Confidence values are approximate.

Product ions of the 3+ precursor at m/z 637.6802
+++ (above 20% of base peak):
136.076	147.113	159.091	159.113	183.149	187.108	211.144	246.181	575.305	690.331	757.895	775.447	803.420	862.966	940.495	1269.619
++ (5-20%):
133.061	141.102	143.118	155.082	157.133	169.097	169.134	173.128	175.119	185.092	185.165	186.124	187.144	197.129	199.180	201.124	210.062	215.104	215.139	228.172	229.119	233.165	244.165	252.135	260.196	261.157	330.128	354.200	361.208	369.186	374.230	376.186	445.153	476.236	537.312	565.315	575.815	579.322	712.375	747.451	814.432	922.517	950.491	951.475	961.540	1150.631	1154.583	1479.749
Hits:
1. VSPIPRDPVFIDVDDVK, 99%
PTMs: none
Calculated monoisotopic mass: 1910.0149 Da
Error: +2.0 ppm
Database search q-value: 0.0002
Protein match: Fatty acid synthase (fasn-1, P91871)
Location: 1483-1499
Measured neutral mass: 1910.019 Da
Residues whose order the peaks leave open: V1-S2, P5-V9
Fragment matches:
y1 +K: 147.11
y2 +V: 246.18
y3 +D: 361.21
y4 +D: 476.24
y5 +V: 575.31
y6 +D: 690.33
y7 +I: 803.42
y8 +F: 950.49
y13^2: 757.90
y14^2 +I: 814.43
y15^2 +P: 862.97
b2 +VS: 187.11
b9: 961.54
y2-H2O: 228.17
b2-H2O: 169.10
a2: 159.11
internal DVD: 330.13
internal PRD: 369.19
internal FID: 376.19
internal DVDD: 445.15
internal PIPRD: 579.32
internal PRDPVF: 712.38

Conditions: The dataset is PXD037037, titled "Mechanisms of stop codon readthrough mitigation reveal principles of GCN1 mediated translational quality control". Species listed for the study: Caenorhabditis elegans and Homo sapiens. Worm lysates were used for GFP-Trap or UV-crosslinked biotinylated-probe mRNA pull-down. Bound proteins were digested on-bead with the iST kit (trypsin) and measured label-free on a Q Exactive HF. Enzymatic digestion was performed using trypsin. Instrument used: Q Exactive HF. Fragmentation used: HCD.